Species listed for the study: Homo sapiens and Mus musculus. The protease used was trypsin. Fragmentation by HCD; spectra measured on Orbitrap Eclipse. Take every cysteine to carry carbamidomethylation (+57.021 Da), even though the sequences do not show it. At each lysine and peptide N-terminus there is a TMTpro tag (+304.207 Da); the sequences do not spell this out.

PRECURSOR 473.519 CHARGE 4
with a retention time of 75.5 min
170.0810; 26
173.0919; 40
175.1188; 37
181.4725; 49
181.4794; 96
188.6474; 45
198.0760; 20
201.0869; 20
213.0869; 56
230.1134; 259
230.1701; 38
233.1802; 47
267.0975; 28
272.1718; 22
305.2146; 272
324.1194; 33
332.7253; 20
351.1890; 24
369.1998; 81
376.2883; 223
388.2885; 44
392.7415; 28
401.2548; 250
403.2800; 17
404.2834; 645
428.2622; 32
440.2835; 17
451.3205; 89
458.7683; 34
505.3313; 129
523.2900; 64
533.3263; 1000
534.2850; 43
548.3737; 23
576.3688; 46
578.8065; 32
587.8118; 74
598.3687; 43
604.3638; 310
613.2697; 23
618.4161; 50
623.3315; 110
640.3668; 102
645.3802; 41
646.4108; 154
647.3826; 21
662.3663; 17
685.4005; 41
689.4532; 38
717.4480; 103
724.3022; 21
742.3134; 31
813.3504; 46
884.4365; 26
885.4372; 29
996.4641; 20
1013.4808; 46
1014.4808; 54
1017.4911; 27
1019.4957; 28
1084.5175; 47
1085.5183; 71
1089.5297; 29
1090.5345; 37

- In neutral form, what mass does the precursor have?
  It is 1890.047 Da, since (m/z − 1.00728) × 4 gives that value.

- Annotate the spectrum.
  * 451.3205 = y1+ +K
* 332.7253 = y3++ +GR
* 401.2548 = y4++ +H
* 458.7683 = y5++ +D
* 523.2900 = y6++ +E
* 587.8118 = y7++ +E
* 623.3315 = y8++ +A
* 404.2834 = b1+ +V
* 533.3263 = b2+ +E
* 646.4108 = b3+ +L
* 717.4480 = b4+ +A
* 392.7415 = y4-NH3++
* 578.8065 = y7-H2O++
* 376.2883 = a1+
* 505.3313 = a2+
* 618.4161 = a3+
* 689.4532 = a4+
* 173.0919 = internal AE-CO
* 201.0869 = internal AE
* 351.1890 = internal HGR
* 305.2146 = intact tag

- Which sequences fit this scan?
  1. VELAEEDHGRK, very high